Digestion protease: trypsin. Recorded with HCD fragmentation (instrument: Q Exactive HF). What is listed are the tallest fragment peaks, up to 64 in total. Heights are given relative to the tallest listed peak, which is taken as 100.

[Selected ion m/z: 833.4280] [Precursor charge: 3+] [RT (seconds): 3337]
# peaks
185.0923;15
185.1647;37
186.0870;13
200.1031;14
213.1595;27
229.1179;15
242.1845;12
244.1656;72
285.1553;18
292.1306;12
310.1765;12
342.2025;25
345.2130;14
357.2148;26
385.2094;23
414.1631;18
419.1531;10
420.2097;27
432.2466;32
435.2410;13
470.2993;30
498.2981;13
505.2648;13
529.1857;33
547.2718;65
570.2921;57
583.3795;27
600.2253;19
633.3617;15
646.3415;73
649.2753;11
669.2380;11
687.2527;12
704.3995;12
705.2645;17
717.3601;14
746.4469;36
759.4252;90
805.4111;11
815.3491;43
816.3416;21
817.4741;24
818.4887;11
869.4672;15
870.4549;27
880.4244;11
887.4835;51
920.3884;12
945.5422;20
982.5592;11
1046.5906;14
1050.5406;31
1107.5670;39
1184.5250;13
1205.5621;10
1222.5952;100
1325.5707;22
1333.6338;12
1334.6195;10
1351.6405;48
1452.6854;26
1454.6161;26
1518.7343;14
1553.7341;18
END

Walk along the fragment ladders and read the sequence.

The precursor m/z of 833.4280 at charge 3+ translates to a neutral mass of 2497.262 Da.

y series, reading in from the C-terminus, initial value water plus a proton (19.018):
y2 244.1656: +225.1478 = maybe K + P; order not shown
y3 345.2130: +101.0474 = T
y4 432.2466: +87.0336 = S
y5 547.2718: +115.0252 = D
y6 646.3415: +99.0697 = V
y7 759.4252: +113.0837 = L/I
y8 887.4835: +128.0583 = Q
y9 1050.5406: +163.0571 = Y
y10 1107.5670: +57.0264 = G
y11 1222.5952: +115.0282 = a mass that would fit D
y12 1351.6405: +129.0453 = E
y13 1452.6854: +101.0449 = T
y14 1553.7341: +101.0487 = T
From the last y ion up to MH+: 944.54 = a gap, left open

Start at 1.007 (a proton) and follow the b series from the N-terminus:
b2 242.1845: +241.1772 = maybe K + L/I; order not shown
b3 357.2148: +115.0303 = D
b4 470.2993: +113.0845 = L/I
b5 583.3795: +113.0802 = L/I
b6 746.4469: +163.0674 = Y
b7 817.4741: +71.0272 = A
b8 945.5422: +128.0681 = Q
b9 1046.5906: +101.0484 = T

The steps fix [241.1772]DLLYAQTTE[115.0282]GYQLVDST[225.1478], where a mass stands for residues that they leave open. Each L may be isoleucine.

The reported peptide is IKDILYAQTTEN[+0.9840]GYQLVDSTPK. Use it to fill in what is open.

- IK: calculated 241.179, observed 241.1772
- N[+0.9840]: calculated 115.027, observed 115.0282
- PK: calculated 225.148, observed 225.1478
Peptide mass: 2497.259 Da (calculated).

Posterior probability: 99%
Peak identities:
mz,ion
185.1647,internal-LV-CO
200.1031,internal-AQ
213.1595,internal-LV
229.1179,internal-DI
242.1845,b2
244.1656,y2
292.1306,internal-YQ
342.2025,internal-DIL
345.2130,y3
357.2148,b3
432.2466,y4
435.2410,y8-H2O++
470.2993,b4
505.2648,internal-DILY
547.2718,y5
583.3795,b5
646.3415,y6
746.4469,b6
759.4252,y7
817.4741,b7
869.4672,y8-H2O
870.4549,y8-NH3
887.4835,y8
945.5422,b8
1046.5906,b9
1050.5406,y9
1107.5670,y10
1205.5621,y11-NH3
1222.5952,y11
1333.6338,y12-H2O
1334.6195,y12-NH3
1351.6405,y12
1452.6854,y13
1553.7341,y14